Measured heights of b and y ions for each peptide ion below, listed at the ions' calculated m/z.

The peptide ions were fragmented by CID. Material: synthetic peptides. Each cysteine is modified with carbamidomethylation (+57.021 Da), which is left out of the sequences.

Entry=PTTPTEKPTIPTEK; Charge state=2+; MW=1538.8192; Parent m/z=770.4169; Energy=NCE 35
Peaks
[276.16,4] y2
[300.16,4] b3
[377.20,5] y3
[378.20,1] b7^2
[393.22,2] y7^2
[397.21,1] b4
[457.27,7] y8^2
[474.26,100] y4
[477.25,1] b9^2
[498.26,1] b5
[521.79,2] y9^2
[533.79,1] b10^2
[572.32,4] y10^2
[582.32,1] b11^2
[587.34,4] y5
[620.84,72] y11^2
[627.30,16] b6
[632.84,1] b12^2
[671.37,62] y12^2
[688.39,7] y6
[697.36,10] b13^2
[721.89,17] y13^2
[755.39,25] b7
[785.44,52] y7
[852.45,1] b8
[913.54,32] y8
[953.49,3] b9
[1042.58,9] y9
[1066.58,100] b10
[1143.63,4] y10
[1163.63,2] b11
[1240.68,64] y11
[1264.68,3] b12
[1341.73,5] y12
[1393.72,5] b13
[1442.77,1] y13
$$$$

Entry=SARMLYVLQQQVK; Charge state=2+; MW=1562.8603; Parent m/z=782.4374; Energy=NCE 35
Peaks
[246.18,5] y2
[315.18,8] b3
[361.69,1] b6^2
[372.22,1] y6^2
[374.24,7] y3
[411.22,3] b7^2
[446.22,5] b4
[502.30,10] y4
[503.29,3] y8^2
[531.79,11] b9^2
[559.30,26] b5
[595.82,14] b10^2
[625.35,2] y10^2
[630.36,19] y5
[659.85,29] b11^2
[703.40,7] y11^2
[709.38,21] b12^2
[722.37,47] b6
[743.44,60] y6
[821.43,100] b7
[842.51,23] y7
[934.52,97] b8
[1005.57,27] y8
[1062.58,81] b9
[1118.66,8] y9
[1190.64,48] b10
[1249.70,14] y10
[1318.69,48] b11
[1417.76,45] b12
$$$$

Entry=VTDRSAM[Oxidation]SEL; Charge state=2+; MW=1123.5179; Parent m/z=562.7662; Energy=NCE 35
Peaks
[201.12,2] b2
[261.14,1] y2
[280.15,1] b5^2
[316.15,1] b3
[348.18,7] y3
[389.18,4] b7^2
[432.70,5] b8^2
[472.25,5] b4
[495.21,4] y4
[497.22,100] b9^2
[513.23,3] y9^2
[559.28,1] b5
[630.32,7] b6
[653.28,2] y6
[777.36,32] b7
[809.38,2] y7
[864.39,10] b8
[924.41,8] y8
[993.43,14] b9
[1025.46,1] y9
$$$$

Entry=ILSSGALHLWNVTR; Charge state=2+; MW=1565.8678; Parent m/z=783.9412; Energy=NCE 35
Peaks
[227.18,2] b2
[276.17,2] y2
[314.21,1] b3
[375.24,3] y3
[390.22,1] b8^2
[401.24,1] b4
[458.26,2] b5
[463.25,3] y7^2
[489.28,16] y4
[519.80,7] y8^2
[529.30,10] b6
[555.31,4] y9^2
[583.83,10] y10^2
[596.83,6] b11^2
[627.34,20] y11^2
[642.38,7] b7
[646.36,3] b12^2
[670.86,100] y12^2
[675.36,55] y5
[696.89,3] b13^2
[727.40,27] y13^2
[779.44,1] b8
[788.44,17] y6
[892.53,26] b9
[925.50,98] y7
[1038.58,31] y8
[1078.60,18] b10
[1109.62,10] y9
[1166.64,11] y10
[1192.65,7] b11
[1253.67,8] y11
[1291.72,9] b12
[1340.71,21] y12
[1392.76,5] b13
[1453.79,1] y13
$$$$

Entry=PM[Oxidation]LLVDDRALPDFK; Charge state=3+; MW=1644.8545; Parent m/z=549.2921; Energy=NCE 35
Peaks
[205.11,1] y3^2
[245.10,6] b2
[253.63,1] y4^2
[294.18,48] y2
[310.18,1] y5^2
[358.18,4] b3
[409.21,1] y3
[423.75,5] y7^2
[471.26,5] b4
[478.75,2] b8^2
[481.26,80] y8^2
[506.26,4] y4
[514.27,5] b9^2
[538.77,4] y9^2
[570.81,21] b10^2
[588.31,2] y10^2
[619.33,1] b11^2
[619.34,1] y5
[644.85,11] y11^2
[676.85,100] b12^2
[685.36,29] b6
[690.38,1] y6
[701.39,22] y12^2
[750.38,3] b13^2
[774.91,6] y13^2
[800.39,1] b7
[846.48,1] y7
[956.49,1] b8
[961.51,1] y8
[1027.52,1] b9
[1076.54,1] y9
[1140.61,2] b10
[1175.61,1] y10
[1237.66,1] b11
[1352.69,1] b12
[1401.77,1] y12
$$$$

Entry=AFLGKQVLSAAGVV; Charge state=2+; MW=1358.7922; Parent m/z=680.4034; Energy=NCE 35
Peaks
[217.15,1] y2
[219.11,1] b2
[274.18,2] y3
[332.20,1] b3
[345.21,3] y4
[372.72,1] b7^2
[389.22,1] b4
[416.25,2] y5
[429.27,1] b8^2
[472.78,1] b9^2
[486.30,1] y10^2
[503.28,10] y6
[508.30,2] b10^2
[514.81,1] y11^2
[517.31,4] b5
[543.82,14] b11^2
[571.35,6] y12^2
[572.33,89] b12^2
[616.37,6] y7
[621.86,100] b13^2
[645.37,2] b6
[715.43,1] y8
[744.44,10] b7
[843.49,1] y9
[857.52,28] b8
[944.56,7] b9
[971.59,1] y10
[1015.59,10] b10
[1028.61,3] y11
[1086.63,12] b11
[1141.69,1] y12
[1143.65,11] b12
[1242.72,1] b13
$$$$

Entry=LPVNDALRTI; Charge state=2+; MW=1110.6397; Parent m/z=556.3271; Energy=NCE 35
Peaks
[211.14,6] b2
[233.15,3] y2
[310.21,4] b3
[344.70,1] y6^2
[389.25,12] y3
[401.72,1] y7^2
[424.26,3] b4
[440.26,9] b8^2
[451.26,3] y8^2
[490.78,18] b9^2
[499.79,100] y9^2
[502.33,10] y4
[539.28,10] b5
[573.37,14] y5
[610.32,2] b6
[688.40,13] y6
[723.40,2] b7
[802.44,32] y7
[879.50,4] b8
[901.51,19] y8
[980.55,1] b9
[998.56,5] y9
$$$$

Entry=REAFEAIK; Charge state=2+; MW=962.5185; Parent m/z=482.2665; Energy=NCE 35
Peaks
[147.11,13] y1
[260.20,10] y2
[286.15,2] b2
[304.18,2] y5^2
[317.15,3] b5^2
[331.23,24] y3
[352.67,4] b6^2
[357.19,3] b3
[404.22,1] y7^2
[409.21,1] b7^2
[460.28,2] y4
[504.26,6] b4
[607.34,1] y5
[633.30,51] b5
[678.38,3] y6
[704.34,84] b6
[807.42,8] y7
[817.42,100] b7
$$$$

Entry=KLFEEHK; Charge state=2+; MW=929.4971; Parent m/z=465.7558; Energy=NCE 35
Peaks
[147.11,18] y1
[242.19,14] b2
[271.63,3] y4^2
[284.17,29] y2
[324.17,2] b5^2
[389.25,14] b3
[392.70,23] b6^2
[401.71,40] y6^2
[413.21,22] y3
[518.30,22] b4
[542.26,21] y4
[647.34,39] b5
[689.33,65] y5
[784.40,90] b6
[802.41,100] y6
$$$$

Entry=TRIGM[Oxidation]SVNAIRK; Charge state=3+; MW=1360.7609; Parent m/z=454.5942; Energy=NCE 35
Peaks
[147.11,2] y1
[186.12,1] b3^2
[208.65,1] y3^2
[244.17,2] y4^2
[258.16,6] b2
[288.15,3] b5^2
[301.19,16] y5^2
[303.21,3] y2
[331.67,9] b6^2
[350.73,5] y6^2
[371.24,2] b3
[381.20,6] b7^2
[394.24,5] y7^2
[416.30,17] y3
[428.26,10] b4
[438.22,6] b8^2
[467.76,1] y8^2
[473.74,9] b9^2
[487.34,19] y4
[496.27,1] y9^2
[530.28,1] b10^2
[552.81,6] y10^2
[575.30,11] b5
[601.38,100] y5
[608.33,12] b11^2
[630.86,1] y11^2
[662.33,26] b6
[700.45,2] y6
[761.40,8] b7
[787.48,2] y7
[875.44,1] b8
[946.48,1] b9
$$$$

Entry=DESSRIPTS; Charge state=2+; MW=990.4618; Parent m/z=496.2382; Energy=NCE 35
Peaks
[207.10,2] y2
[245.08,27] b2
[287.17,1] y5^2
[288.12,1] b5^2
[304.15,63] y3
[330.69,1] y6^2
[332.11,6] b3
[344.67,1] b6^2
[374.20,3] y7^2
[393.19,11] b7^2
[417.23,16] y4
[419.14,1] b4
[438.72,2] y8^2
[443.72,46] b8^2
[573.34,4] y5
[575.24,19] b5
[660.37,12] y6
[688.33,100] b6
[747.40,54] y7
[785.38,1] b7
[876.44,1] y8
[886.43,6] b8
$$$$

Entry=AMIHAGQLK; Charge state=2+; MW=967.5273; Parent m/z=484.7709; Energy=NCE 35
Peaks
[147.11,3] y1
[203.08,22] b2
[223.14,2] y4^2
[227.12,1] b4^2
[260.20,5] y2
[291.15,1] b6^2
[316.17,5] b3
[327.19,62] y6^2
[355.18,1] b7^2
[383.73,91] y7^2
[388.26,2] y3
[445.28,37] y4
[449.25,23] y8^2
[453.23,26] b4
[516.31,73] y5
[524.26,21] b5
[581.29,4] b6
[653.37,100] y6
[709.35,10] b7
[766.46,41] y7
[822.43,22] b8
[897.50,1] y8
$$$$

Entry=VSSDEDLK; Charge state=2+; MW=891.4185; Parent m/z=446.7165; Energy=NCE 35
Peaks
[147.11,3] y1
[187.11,23] b2
[260.20,22] y2
[274.14,2] b3
[310.15,1] y5^2
[353.67,3] y6^2
[375.22,3] y3
[389.17,8] b4
[397.18,6] y7^2
[504.27,6] y4
[518.21,1] b5
[619.29,7] y5
[633.24,20] b6
[706.33,100] y6
[746.32,4] b7
[793.36,31] y7
$$$$

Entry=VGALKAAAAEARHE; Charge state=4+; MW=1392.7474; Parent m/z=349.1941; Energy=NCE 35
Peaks
[143.06,1] y2^2
[147.75,1] y3^3
[148.06,1] y1
[157.10,1] b2
[171.42,1] y4^3
[214.44,1] y5^3
[221.11,1] y3^2
[228.13,1] b3
[235.16,1] b5^2
[256.63,9] y4^2
[261.80,1] y7^3
[270.68,1] b6^2
[285.12,1] y2
[285.48,1] y8^3
[306.20,1] b7^2
[309.15,2] y9^3
[321.15,1] y5^2
[341.22,1] b4
[351.85,1] y10^3
[356.67,1] y6^2
[370.55,1] b12^3
[377.23,1] b9^2
[389.55,3] y11^3
[392.19,4] y7^2
[413.23,19] y12^3
[416.24,2] b13^3
[427.71,3] y8^2
[432.23,100] y13^3
[441.22,1] y3
[441.76,1] b10^2
[463.23,3] y9^2
[469.31,1] b5
[477.27,1] b11^2
[512.26,1] y4
[527.28,1] y10^2
[540.35,1] b6
[555.32,1] b12^2
[583.82,1] y11^2
[611.39,1] b7
[619.34,1] y12^2
[641.30,1] y5
[647.85,1] y13^2
[682.42,1] b8
[712.34,1] y6
[753.46,1] b9
[783.37,1] y7
[953.54,1] b11
$$$$